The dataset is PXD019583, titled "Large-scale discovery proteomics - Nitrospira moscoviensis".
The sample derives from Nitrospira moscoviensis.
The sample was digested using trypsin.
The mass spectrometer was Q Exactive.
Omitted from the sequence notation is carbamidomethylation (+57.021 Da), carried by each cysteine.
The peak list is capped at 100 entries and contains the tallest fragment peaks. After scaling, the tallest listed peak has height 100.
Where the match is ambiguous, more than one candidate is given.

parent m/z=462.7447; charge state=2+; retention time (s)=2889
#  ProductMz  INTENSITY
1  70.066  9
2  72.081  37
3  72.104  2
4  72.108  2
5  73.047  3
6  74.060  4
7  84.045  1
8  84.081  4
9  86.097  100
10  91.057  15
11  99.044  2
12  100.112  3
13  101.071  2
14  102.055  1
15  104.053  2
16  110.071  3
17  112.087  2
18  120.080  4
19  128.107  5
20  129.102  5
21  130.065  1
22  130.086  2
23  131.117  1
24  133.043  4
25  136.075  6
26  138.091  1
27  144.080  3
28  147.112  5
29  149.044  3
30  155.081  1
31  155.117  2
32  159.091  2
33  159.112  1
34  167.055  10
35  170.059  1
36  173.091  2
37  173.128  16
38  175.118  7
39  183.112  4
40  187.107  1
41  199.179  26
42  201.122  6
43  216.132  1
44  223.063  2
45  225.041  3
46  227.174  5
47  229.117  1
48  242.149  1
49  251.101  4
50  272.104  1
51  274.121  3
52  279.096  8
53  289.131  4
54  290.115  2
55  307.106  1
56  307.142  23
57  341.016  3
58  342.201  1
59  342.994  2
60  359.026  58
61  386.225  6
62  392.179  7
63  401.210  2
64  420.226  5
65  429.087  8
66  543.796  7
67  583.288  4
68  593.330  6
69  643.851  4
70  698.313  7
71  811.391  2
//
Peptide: LLDYLCK
Conf.: 99%
Could also be: n/a
Monoisotopic mass: 923.4786 Da; Error: -4.1 ppm; Share of listed intensity explained: 43%; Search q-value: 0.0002; From protein: Uncharacterized protein (NITMOv2_3585, A0A0K2GH91); Observed mass: 923.475 Da
Annotated peaks: 147.112 = y1, 307.142 = y2, 420.226 = y3, 583.288 = y4, 698.313 = y5, 811.391 = y6, 227.174 = b2, 342.201 = b3, 129.102 = y1-H2O, 130.086 = y1-NH3, 289.131 = y2-H2O, 290.115 = y2-NH3, 199.179 = a2, 392.179 = internal LDY, 84.081 = imm K-NH3, 86.097 = imm L/I, 133.043 = imm C(cam), 136.075 = imm Y